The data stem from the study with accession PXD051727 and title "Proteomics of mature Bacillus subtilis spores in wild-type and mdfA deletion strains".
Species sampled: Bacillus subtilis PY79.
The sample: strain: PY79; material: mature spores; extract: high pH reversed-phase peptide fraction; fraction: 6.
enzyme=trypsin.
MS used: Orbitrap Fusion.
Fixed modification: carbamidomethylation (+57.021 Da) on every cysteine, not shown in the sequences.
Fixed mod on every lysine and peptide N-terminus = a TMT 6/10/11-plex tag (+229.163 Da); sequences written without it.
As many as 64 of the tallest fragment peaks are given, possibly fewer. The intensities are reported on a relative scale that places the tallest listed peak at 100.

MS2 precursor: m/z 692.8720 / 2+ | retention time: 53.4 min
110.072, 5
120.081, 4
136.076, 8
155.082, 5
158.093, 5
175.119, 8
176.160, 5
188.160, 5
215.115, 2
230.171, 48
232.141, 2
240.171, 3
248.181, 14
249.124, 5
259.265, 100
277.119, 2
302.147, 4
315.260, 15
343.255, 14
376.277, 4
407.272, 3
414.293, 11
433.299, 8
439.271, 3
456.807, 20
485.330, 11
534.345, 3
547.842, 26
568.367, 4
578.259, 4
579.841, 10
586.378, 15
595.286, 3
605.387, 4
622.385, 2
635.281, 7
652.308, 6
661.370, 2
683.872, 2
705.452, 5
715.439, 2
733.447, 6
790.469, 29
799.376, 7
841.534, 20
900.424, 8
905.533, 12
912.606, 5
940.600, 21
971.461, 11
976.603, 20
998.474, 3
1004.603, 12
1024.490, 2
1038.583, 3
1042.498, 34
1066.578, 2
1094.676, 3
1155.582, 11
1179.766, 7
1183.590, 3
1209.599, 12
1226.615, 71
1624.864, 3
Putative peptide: IAATFGP[Oxidation]YSGR
Probability correct: 75%
Observed mass: 1383.729 Da
Marked peaks: 120.081 [imm(F)]; 136.076 [imm(Y)]; 158.093 [y1-NH3]; 175.119 [y1]; 215.115 [y2-NH3]; 230.171 [cleaved tag]; 232.141 [y2]; 302.147 [y3-NH3]; 315.260 [a1]; 343.255 [b1]; 414.293 [b2]; 485.330 [b3]; 568.367 [b4-H2O]; 578.259 [y5-NH3]; 586.378 [b4]; 595.286 [y5]; 635.281 [y6-NH3]; 652.308 [y6]; 683.872 [prec-H2O++]; 705.452 [a5]; 715.439 [b5-H2O]; 733.447 [b5]; 790.469 [b6]; 799.376 [y7]; 900.424 [y8]; 971.461 [y9]; 1024.490 [y10-H2O]; 1038.583 [a8]; 1042.498 [y10]; 1066.578 [b8]